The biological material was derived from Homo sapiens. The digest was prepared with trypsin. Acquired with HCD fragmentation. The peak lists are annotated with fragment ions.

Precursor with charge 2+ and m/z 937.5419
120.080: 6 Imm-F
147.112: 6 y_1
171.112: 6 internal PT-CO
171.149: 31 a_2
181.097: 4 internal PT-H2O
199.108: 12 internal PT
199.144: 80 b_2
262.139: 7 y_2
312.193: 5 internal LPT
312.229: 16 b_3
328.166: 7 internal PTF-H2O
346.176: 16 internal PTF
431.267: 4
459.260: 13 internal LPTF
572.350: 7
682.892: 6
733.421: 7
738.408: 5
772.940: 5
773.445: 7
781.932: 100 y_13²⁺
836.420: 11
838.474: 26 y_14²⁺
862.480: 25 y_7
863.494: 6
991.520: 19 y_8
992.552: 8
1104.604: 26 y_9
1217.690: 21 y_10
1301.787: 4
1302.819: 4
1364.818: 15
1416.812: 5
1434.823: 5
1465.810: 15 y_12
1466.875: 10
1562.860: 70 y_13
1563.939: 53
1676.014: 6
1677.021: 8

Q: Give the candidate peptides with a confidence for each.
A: VVLPTFILEPRSFLDK (0.99)